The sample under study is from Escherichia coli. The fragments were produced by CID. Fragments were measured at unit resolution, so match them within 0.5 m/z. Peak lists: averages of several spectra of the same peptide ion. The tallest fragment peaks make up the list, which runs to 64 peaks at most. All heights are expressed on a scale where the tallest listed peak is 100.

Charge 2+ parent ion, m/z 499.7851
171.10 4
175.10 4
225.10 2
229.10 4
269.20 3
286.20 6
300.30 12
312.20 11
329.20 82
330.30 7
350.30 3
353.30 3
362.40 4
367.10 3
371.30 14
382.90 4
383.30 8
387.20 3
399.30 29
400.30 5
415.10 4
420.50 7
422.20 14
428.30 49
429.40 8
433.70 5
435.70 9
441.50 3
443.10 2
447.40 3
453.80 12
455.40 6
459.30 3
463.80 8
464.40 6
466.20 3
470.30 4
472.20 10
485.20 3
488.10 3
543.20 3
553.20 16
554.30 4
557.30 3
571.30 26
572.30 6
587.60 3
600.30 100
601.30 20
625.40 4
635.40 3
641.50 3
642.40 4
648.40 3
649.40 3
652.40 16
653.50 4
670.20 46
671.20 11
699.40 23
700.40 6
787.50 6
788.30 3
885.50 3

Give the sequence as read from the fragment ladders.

Converting the precursor at m/z 499.7851 (2+) to neutral mass gives 997.556 Da.

Take water plus a proton (19.018) as the start and read the y series from the C-terminus:
y1 175.10: +156.08 = R
y3 329.20: +154.10 = a gap, perhaps G + P
y4 428.30: +99.10 = V
y6 600.30: +172.00 = a gap, perhaps A + T, or D + G
y7 699.40: +99.10 = V
y? 885.50: +186.10 = a gap, perhaps W, or A + D, or E + G, or S + V
Final y -> MH+: 113.06 = L/I

b ions, from the N-terminus, starting at a proton (1.007):
b2 171.10: +170.09 = a gap, perhaps A + V, or G + L/I
b3 300.30: +129.20 = E
b4 399.30: +99.00 = V
b6 571.30: +172.00 = a gap, perhaps A + T, or D + G
b7 670.20: +98.90 = V
Spacing between the final b ion and MH+ minus water: 310.35 = a gap, perhaps F + Y, or M(+15.99) + Y

Given the precursor mass, the b ion at 171.10 and the y ion at 885.50 break bonds that are 57.03 apart: G

So far the sequence reads LGEV[gap 172.00]V[gap 154.10]R, with masses in place of the unread parts. Leu and Ile weigh the same, so both are written L.

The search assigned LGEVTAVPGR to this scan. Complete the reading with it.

172.00: TA, 172.085 by calculation
154.10: PG, 154.074 by calculation
Total: 997.556 Da calculated, 997.556 Da from the precursor.

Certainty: firm, 99%
Fragment ions:
171.10 b2
175.10 y1
300.30 b3
312.20 y3-NH3
329.20 y3
371.30 a4
399.30 b4
400.30 b4 M+1
428.30 y4
429.40 y4 M+1
553.20 b6-H2O
554.30 b6-H2O M+1
571.30 b6
572.30 b6 M+1
600.30 y6
601.30 y6 M+1
642.40 a7
652.40 b7-H2O
653.50 b7-H2O M+1
670.20 b7
671.20 b7 M+1
699.40 y7
700.40 y7 M+1
885.50 y9